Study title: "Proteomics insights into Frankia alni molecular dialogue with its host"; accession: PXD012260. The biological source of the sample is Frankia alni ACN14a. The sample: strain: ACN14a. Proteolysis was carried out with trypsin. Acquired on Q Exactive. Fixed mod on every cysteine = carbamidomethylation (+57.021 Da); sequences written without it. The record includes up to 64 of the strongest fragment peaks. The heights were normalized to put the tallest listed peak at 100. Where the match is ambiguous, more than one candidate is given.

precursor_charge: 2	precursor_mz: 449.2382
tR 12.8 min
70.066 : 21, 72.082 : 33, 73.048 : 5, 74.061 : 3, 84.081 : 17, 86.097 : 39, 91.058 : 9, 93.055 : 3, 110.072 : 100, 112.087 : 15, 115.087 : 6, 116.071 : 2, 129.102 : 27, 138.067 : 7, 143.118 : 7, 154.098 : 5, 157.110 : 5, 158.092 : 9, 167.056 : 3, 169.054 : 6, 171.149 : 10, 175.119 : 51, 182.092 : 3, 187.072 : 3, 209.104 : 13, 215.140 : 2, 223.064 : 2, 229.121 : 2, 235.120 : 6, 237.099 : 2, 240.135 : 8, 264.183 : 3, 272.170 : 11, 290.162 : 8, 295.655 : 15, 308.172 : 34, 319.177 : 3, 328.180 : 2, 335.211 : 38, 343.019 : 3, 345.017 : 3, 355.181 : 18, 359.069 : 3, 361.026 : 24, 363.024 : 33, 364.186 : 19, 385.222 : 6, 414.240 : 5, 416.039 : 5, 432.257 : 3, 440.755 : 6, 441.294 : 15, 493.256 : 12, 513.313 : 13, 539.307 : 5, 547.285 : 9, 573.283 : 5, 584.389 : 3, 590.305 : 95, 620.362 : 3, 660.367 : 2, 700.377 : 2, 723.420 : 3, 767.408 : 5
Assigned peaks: 175.119: y1 +R; 493.256: y4 +GFN; 590.305: y5 +P; 295.655: y5^2; 364.186: y6^2 +H; 308.172: b3 +VAH; 157.110: y1-18; 158.092: y1-17; 573.283: y5-17; 290.162: b3-18; 143.118: a2; 209.104: internal AH; 235.120: internal HP; 70.066: imm P; 72.082: imm V; 110.072: imm H; 112.087: imm R-17
Sequence: VAHPGFNR (high)
Mods: none
Calculated monoisotopic mass: 896.4617 Da
Error: +0.2 ppm
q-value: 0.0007
Source protein: 3-oxoacyl-[acyl-carrier-protein] synthase (FRAAL4649, Q0RGU5)
Organism: Frankia alni
Observed mass: 896.462 Da
Residues whose order the peaks leave open: V1-A2, G5-N7